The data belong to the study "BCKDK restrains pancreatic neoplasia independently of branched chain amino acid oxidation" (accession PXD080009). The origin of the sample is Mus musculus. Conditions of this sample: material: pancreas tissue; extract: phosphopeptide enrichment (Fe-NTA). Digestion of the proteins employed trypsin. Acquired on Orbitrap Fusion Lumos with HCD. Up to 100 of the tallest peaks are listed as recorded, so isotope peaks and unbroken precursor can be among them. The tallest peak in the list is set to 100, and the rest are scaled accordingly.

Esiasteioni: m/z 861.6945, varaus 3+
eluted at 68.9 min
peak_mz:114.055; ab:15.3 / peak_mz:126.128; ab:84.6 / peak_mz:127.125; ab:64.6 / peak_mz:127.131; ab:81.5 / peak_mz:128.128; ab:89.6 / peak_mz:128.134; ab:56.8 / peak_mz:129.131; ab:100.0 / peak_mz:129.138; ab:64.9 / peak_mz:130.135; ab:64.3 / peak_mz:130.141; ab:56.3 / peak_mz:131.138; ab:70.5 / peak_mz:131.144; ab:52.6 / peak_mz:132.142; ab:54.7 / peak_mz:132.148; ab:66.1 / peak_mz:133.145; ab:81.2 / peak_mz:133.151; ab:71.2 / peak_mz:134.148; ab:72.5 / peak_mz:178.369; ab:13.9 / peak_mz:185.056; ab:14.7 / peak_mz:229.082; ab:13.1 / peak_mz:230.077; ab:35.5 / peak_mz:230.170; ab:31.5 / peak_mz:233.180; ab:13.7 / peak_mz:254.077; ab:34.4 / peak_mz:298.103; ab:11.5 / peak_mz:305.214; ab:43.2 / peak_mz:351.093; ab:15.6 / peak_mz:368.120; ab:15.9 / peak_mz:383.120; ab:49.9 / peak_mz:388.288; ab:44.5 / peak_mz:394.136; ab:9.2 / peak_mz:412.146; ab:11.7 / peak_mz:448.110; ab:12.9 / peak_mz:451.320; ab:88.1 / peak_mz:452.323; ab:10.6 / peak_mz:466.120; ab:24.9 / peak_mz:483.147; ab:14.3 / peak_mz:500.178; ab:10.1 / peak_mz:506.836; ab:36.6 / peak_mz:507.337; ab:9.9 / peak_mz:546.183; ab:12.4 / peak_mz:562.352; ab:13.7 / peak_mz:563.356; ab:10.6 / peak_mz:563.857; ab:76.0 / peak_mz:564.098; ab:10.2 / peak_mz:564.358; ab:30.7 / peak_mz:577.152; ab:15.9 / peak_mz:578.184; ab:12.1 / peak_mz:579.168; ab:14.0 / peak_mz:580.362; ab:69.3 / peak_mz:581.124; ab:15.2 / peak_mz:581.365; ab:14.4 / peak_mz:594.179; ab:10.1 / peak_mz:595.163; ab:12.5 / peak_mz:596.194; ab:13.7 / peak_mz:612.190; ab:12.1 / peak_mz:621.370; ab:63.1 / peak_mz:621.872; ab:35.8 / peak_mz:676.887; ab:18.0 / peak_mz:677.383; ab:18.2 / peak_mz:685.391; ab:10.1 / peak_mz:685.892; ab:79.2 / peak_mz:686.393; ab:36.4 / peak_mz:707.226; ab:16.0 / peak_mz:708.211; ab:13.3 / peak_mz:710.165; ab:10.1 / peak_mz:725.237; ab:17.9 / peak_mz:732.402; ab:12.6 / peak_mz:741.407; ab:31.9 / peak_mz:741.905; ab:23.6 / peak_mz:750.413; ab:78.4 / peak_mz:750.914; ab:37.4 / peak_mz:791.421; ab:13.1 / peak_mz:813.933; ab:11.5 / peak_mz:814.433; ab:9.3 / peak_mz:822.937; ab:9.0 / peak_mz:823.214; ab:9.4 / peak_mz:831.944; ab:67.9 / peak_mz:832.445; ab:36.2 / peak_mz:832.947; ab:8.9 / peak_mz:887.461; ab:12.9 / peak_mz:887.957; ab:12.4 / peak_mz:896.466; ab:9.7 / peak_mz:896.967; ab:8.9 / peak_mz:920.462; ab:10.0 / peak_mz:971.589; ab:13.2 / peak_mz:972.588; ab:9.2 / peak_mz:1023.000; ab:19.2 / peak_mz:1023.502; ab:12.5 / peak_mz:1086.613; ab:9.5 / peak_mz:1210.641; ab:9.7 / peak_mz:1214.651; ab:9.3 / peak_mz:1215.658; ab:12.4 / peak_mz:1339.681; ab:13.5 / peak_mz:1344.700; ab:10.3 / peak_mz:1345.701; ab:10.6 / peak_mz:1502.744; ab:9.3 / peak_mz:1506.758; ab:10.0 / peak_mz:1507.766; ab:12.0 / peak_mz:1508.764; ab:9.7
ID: (ac)-ADNS(ph)S(ph)DEYEEDNK(tmtpro)EK(tmtpro) (prob. 99%)
Modifications: acetylation on the N-terminus, phosphorylation on S4, phosphorylation on S5, a TMTpro tag on K13 and a TMTpro tag on K15
Formula: C88[13C]14H159N21[15N]4O48P2
Theoretical neutral mass: 2582.0596 Da
Precursor error: +0.8 ppm
Explained intensity: 75%
Bonds covered: 11 of 14
Protein match: Intraflagellar transport protein 46 homolog (Ift46, Q9DB07)
Residues: 2-16
Peak annotations: 129.13 is reporter ion, 128.13 is reporter ion, 451.32 is y1, 126.13 is reporter ion, 127.13 is reporter ion, 133.15 is reporter ion, 685.89 is y6++, 750.41 is y7++, 563.86 is y4++, 134.15 is reporter ion, 133.15 is reporter ion, 131.14 is reporter ion, 580.36 is y2, 831.94 is y8++, 132.15 is reporter ion, 129.14 is reporter ion, 127.13 is reporter ion, 130.14 is reporter ion, 621.37 is y5++, 128.13 is reporter ion, 130.14 is reporter ion, 132.14 is reporter ion, 131.14 is reporter ion, 305.21 is cleaved tag, 750.91 is y7++ M+1, 506.84 is y3++, 686.39 is y6++ M+1, 832.45 is y8++ M+1, 621.87 is y5++ M+1, 230.08 is DN internal, 741.41 is y7-H2O++, 564.36 is y4++ M+1, 741.91 is y7-H2O++ M+1, 677.38 is y6-NH3++, 676.89 is y6-H2O++, 114.06 is b1, 581.37 is y2 M+1, 562.35 is y2-H2O, 229.08 is b2, 791.42 is EDNK(tmtpro) internal, 887.46 is y9-H2O++, 887.96 is y9-H2O++ M+1, 412.15 is b4-H3PO4, 452.32 is y1 M+1, 563.36 is y2-H2O M+1, 507.34 is y3++ M+1, 896.47 is y9++, 823.21 is b7-H3PO4, 822.94 is y8-H2O++, 832.95 is y8++ M+2, 896.97 is y9++ M+1